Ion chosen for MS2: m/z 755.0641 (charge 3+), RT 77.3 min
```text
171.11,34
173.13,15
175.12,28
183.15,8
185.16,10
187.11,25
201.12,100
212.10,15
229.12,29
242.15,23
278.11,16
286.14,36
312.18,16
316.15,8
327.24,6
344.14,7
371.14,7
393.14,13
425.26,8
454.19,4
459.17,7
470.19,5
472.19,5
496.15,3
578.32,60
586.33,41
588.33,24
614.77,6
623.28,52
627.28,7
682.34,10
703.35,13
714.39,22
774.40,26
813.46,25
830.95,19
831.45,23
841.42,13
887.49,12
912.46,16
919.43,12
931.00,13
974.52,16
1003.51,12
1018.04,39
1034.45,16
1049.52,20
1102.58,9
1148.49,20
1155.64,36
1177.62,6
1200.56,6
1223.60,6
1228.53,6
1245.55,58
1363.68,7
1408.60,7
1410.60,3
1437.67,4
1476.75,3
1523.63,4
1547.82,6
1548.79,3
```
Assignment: DISSSLIALADKHATLSVCYR (confident, 99%)
PTMs: none
Calculated mass: 2262.1678 Da
Mass error: +1.2 ppm
Intensity explained: 35%
Bond coverage: 13 of 20
Source protein: Metastasis-associated protein MTA1 (Mta1, Q8K4B0)
Species: Mus musculus
Observed mass: 2262.170 Da
Residues the ladder does not order: D1-I2, A10-D11, T15-Y20
Assigned peaks:
- 201.12: a2
- 1018.04: y19^2
- 229.12: b2
- 175.12: y1
- 774.40: y14^2
- 831.45: y15^2 M+1
- 1049.52: y9
- 830.95: y15^2
- 912.46: y8
- 974.52: y18^2
- 841.42: y7
- 931.00: y17^2
- 887.49: y16^2
- 682.34: y12^2
- 316.15: b3
- 1363.68: y12
- 1177.62: y10
- 1476.75: y13

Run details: This one is from Mus musculus. The sample: material: nuclear extract; extract: GFP-trap immunoprecipitate. The proteins were cleaved with trypsin. Tandem mass spectra were obtained on Q Exactive HF-X by means of HCD fragmentation.